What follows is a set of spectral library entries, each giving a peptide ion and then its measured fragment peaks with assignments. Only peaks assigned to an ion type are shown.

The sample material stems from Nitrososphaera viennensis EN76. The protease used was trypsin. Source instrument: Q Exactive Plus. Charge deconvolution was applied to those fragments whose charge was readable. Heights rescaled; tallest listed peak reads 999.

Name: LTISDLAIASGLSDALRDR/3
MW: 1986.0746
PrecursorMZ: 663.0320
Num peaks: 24
175.119 217 y1
185.128 24 internal LA
187.144 557 a2
197.129 152 b2-H2O
201.124 68 internal IS
215.140 300 b2
310.212 145 b3-H2O
315.689 22 y5++
316.151 111 internal ISD
387.188 130 internal SDLA
512.268 28 b5-H2O
530.281 22 b5
545.287 18 y10++
580.805 107 y11++
630.367 66 y5
672.865 236 y13++
937.503 130 y18++
1072.550 36 y10-NH3
1143.570 55 y11-NH3
1273.689 203 y12
1457.803 433 y14
1572.839 301 y15
1659.863 999 y16
1772.951 722 y17
Conf.: firm

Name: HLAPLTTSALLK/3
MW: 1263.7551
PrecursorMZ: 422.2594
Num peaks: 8
110.071 405 Imm-H
129.102 305 y1-H2O
130.086 247 y1-NH3
147.113 386 y1
251.150 333 b2
260.196 166 y2
322.188 999 b3
632.402 139 y6
Conf.: firm

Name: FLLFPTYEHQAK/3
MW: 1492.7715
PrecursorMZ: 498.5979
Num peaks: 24
110.072 11 Imm-H
120.081 999 Imm-F
129.102 73 y1-H2O
130.086 21 y1-NH3
136.076 33 Imm-Y
147.113 23 y1
171.113 32 internal PT-CO
199.107 60 internal PT
199.180 30 internal LL-CO
217.134 16 internal FP-CO
218.149 20 y2
227.175 33 internal LL
233.165 675 a2
245.129 12 internal FP
261.160 185 b2
266.125 11 internal HQ
346.208 12 y3
483.265 88 y4
558.233 13 internal YEHQ
612.311 32 y5
775.368 129 y6
859.405 18 y7-NH3
876.423 96 y7
973.471 495 y8
Conf.: firm

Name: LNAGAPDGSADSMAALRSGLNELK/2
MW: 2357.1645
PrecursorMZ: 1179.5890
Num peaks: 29
228.134 88 b2
243.108 38 internal NAG
260.197 44 y2
299.171 39 b3
314.145 134 internal NAGA
339.166 33 b4-NH3
356.193 53 b4
399.234 49 a5
410.203 61 b5-NH3
427.230 92 b5
503.278 37 y4
543.204 72 internal PDGSAD
639.309 20 b7
760.421 31 y7
916.522 42 y8
969.429 33 b11
1029.609 20 y9
1030.499 41 y21++
1100.642 52 y10
1302.722 22 y12
1389.751 197 y13
1575.808 45 y15
1719.866 224 y17
1913.942 41 y19-H2O
1931.949 886 y19
2002.986 50 y20
2131.047 114 y22
2245.098 36 y23
2358.175 999 precursor
Conf.: firm

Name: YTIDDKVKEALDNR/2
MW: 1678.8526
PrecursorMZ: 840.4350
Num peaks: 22
175.119 30 y1
237.123 55 a2
247.108 32 b2-H2O
265.119 64 b2
289.162 545 y2
359.158 22 internal DDK
360.190 18 b3-H2O
404.188 29 y3
536.802 49 y9++
588.310 102 y5
608.259 27 b5
708.376 65 y12++
717.354 47 y6
831.932 38 precursor-NH3++
835.418 90 b7
845.450 269 y7
944.516 147 y8
1072.604 26 y9
1187.625 28 y10
1302.670 59 y11
1391.714 194 b12
1679.859 999 precursor
Conf.: firm